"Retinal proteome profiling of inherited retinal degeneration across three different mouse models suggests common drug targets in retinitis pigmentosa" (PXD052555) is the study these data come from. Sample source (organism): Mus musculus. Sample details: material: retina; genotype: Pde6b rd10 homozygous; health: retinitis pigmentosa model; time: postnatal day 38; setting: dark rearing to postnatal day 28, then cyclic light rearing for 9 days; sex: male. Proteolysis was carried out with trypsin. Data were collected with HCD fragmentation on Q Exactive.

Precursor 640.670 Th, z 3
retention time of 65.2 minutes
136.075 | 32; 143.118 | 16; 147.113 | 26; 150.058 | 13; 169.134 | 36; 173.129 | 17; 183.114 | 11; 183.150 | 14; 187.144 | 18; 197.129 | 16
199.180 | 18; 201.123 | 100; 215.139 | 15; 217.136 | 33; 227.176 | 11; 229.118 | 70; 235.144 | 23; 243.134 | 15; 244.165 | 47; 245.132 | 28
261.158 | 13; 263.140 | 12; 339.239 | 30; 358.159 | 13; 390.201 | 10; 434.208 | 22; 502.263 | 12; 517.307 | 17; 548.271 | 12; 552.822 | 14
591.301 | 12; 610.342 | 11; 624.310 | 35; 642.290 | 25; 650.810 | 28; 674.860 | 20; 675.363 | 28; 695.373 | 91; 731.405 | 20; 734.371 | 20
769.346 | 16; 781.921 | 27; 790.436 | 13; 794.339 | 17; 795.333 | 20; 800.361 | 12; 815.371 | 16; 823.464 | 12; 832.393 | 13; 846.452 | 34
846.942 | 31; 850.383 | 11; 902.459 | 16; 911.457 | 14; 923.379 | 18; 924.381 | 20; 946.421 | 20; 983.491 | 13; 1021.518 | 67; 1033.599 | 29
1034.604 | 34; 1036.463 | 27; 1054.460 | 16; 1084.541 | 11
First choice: VEETLEDAPLKPPQEPK
Reliability: 99%
Formula: C85H138N20O30
Monoisotopic mass: 1918.9888 Da
Matched intensity: 42%
Residues the ladder does not order: V1-E2, P9-L10, P12-E15
Interpreted peaks: 147.11 y1 +K, 244.17 y2 +P, 695.37 y6, 823.46 y7 +K, 1033.60 y9 +PL, 517.31 y9^2+, 552.82 y10^2+ +A, 610.34 y11^2+ +D, 674.86 y12^2+ +E, 731.41 y13^2+ +L, 781.92 y14^2+ +T, 846.45 y15^2+ +E, 229.12 b2 +VE, 358.16 b3 +E, 902.46 y16-17^2+, 201.12 a2, 339.24 int. PLK, 675.36 y12^2+ isotope, 1034.60 y9 isotope